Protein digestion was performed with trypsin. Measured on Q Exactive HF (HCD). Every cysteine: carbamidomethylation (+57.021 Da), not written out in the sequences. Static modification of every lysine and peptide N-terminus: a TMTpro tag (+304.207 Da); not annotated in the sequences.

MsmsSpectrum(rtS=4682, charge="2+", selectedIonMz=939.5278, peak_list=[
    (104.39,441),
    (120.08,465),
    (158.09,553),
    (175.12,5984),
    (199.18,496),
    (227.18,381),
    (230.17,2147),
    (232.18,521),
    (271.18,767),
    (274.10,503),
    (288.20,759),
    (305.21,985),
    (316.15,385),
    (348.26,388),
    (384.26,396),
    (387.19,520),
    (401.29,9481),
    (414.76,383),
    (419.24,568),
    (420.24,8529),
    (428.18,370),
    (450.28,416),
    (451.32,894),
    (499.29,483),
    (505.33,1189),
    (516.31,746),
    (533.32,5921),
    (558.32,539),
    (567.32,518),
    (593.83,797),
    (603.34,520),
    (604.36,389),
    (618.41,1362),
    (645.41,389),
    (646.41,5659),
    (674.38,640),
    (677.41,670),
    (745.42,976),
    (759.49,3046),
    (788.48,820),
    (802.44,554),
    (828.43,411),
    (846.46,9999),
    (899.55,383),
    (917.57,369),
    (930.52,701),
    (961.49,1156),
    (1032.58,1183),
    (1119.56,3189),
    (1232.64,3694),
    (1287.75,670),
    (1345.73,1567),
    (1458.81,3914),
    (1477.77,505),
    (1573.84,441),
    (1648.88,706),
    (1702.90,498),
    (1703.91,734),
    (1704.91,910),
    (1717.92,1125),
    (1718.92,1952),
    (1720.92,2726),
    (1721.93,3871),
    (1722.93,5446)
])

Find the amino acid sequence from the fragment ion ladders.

The precursor at m/z 939.5278, charge 2+, has a neutral mass of 1877.041 Da.

y series, C-terminal residue first, counted from water plus a proton (19.018):
y1 175.12: +156.10 = R
y2 288.20: +113.08 = L/I
y3 401.29: +113.09 = L/I
y4 516.31: +115.02 = D
y5 603.34: +87.03 = S
y6 674.38: +71.04 = A
y7 745.42: +71.04 = A
y8 846.46: +101.04 = T
y9 961.49: +115.03 = D
y11 1119.56: +158.07 = a gap consistent with A + S, or G + T
y12 1232.64: +113.08 = L/I
y13 1345.73: +113.09 = L/I
y14 1458.81: +113.08 = L/I
Final y -> MH+: 419.24 = D with the terminal +304.21

b fragments, read from the N-terminus, starting with one proton (1.007):
b1 420.24: +419.23 = D with the terminal +304.21
b2 533.32: +113.08 = L/I
b3 646.41: +113.09 = L/I
b4 759.49: +113.08 = L/I
b6 917.57: +158.08 = a gap consistent with A + S, or G + T
b7 1032.58: +115.01 = D
b 1477.77: +445.19 = residues not identified by this step
Delta (MH+ - H2O - last b): 382.27 = residues not identified by this step

Reading, N- to C-terminus: DLLL(158.08 Da)DTAASDLLR (unresolved stretches are given as masses). L = Leu or Ile.

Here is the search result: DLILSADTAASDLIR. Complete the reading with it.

158.08: SA, 158.069 by calculation
Whole peptide: calculated 1877.043 Da, measured 1877.041.

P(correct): 99%
Identified fragments:
- 175.12: y1 +R
- 288.20: y2 +I
- 401.29: y3 +L
- 516.31: y4 +D
- 603.34: y5 +S
- 674.38: y6 +A
- 745.42: y7 +A
- 846.46: y8 +T
- 961.49: y9 +D
- 1119.56: y11 +SA
- 1232.64: y12 +L
- 1345.73: y13 +I
- 1458.81: y14 +L
- 420.24: b1 +D
- 533.32: b2 +L
- 646.41: b3 +I
- 759.49: b4 +L
- 917.57: b6 +SA
- 1032.58: b7 +D
- 1477.77: b12
- 158.09: y1-NH3
- 271.18: y2-NH3
- 384.26: y3-NH3
- 499.29: y4-NH3
- 899.55: b6-H2O
- 505.33: a2
- 618.41: a3
- 930.52: p-H2O^2
- 199.18: int. LI-CO
- 227.18: int. LI
- 274.10: int. SAD
- 316.15: int. SDL
- 387.19: int. LSAD
- 305.21: whole tag